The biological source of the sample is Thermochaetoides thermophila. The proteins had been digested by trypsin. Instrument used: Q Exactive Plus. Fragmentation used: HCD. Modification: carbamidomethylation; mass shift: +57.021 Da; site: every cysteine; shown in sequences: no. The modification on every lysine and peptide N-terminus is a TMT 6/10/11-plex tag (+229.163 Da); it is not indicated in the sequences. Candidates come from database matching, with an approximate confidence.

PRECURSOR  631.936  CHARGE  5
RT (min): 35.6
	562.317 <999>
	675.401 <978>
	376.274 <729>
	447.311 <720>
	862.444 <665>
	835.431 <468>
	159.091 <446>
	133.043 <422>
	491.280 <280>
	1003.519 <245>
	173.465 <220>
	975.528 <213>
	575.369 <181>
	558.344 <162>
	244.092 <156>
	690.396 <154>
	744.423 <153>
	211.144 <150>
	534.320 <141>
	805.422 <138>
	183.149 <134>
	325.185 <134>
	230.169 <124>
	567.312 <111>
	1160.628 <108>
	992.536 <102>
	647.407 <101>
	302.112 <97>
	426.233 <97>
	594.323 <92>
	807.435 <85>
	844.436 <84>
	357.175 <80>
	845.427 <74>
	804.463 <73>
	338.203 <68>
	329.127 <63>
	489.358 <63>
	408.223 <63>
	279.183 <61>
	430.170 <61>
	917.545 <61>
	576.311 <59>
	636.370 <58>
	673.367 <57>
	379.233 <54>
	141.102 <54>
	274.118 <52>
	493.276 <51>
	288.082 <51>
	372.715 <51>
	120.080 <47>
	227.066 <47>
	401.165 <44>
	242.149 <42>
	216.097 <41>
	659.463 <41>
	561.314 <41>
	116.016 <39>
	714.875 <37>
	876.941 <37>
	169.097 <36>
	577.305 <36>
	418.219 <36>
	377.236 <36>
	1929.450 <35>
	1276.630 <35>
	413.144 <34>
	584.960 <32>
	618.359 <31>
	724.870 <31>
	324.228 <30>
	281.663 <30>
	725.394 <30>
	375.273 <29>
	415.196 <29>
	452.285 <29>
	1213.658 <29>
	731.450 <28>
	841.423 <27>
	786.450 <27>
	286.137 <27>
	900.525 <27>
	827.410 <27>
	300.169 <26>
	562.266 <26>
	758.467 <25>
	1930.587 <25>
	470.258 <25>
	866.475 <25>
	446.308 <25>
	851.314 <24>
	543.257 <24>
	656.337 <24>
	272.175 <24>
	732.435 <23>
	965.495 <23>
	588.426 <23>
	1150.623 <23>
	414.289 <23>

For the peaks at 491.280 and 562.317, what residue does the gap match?
That is a gap of 71.037, so it matches alanine (A) (residue mass 71.037).

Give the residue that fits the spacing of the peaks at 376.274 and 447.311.
A residue mass of 71.037, that of alanine (A), matches the observed gap of 71.037.

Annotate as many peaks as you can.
[(562.32, "b3"), (675.40, "b4"), (376.27, "y1"), (447.31, "y2"), (862.44, "y6"), (835.43, "b5"), (159.09, "W immonium"), (133.04, "C(cam) immonium"), (491.28, "b2"), (1003.52, "b7"), (975.53, "y7"), (575.37, "y3"), (558.34, "y3-NH3"), (244.09, "internal QD"), (690.40, "y4"), (211.14, "internal PL"), (534.32, "a3"), (805.42, "y5"), (183.15, "internal PL-CO"), (325.19, "internal PLN"), (230.17, "intact tag"), (567.31, "internal PLLQD"), (647.41, "a4"), (302.11, "internal DW"), (426.23, "internal PLNT"), (594.32, "internal PAPLNT"), (807.44, "a5"), (844.44, "y6-H2O"), (357.18, "internal LQD"), (329.13, "internal CPA"), (430.17, "internal QDW"), (636.37, "internal PLNTPL"), (673.37, "y4-NH3"), (379.23, "internal PAPL"), (141.10, "internal PA-CO"), (274.12, "internal DW-CO"), (493.28, "internal PAPLN"), (288.08, "internal GDD"), (120.08, "F immonium"), (401.17, "internal LGDD"), (242.15, "internal LQ"), (216.10, "internal NT"), (169.10, "internal PA"), (377.24, "b1"), (1276.63, "y9"), (324.23, "internal PLL"), (415.20, "internal DWL"), (452.29, "internal PLLQ"), (1213.66, "b9"), (286.14, "internal LGD"), (300.17, "internal WL"), (470.26, "internal LLQD"), (543.26, "internal LQDW"), (272.18, "internal WL-CO")]

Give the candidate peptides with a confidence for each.
FNALCPAPLNTPLLQDWLGDDQAK
Probability correct: 0.99
Also possible: none found

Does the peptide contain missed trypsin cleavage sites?
No.

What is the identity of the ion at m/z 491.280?
The peak at m/z 491.280 is assigned to b2, which represents the first 2 residues (FN), charge 1+.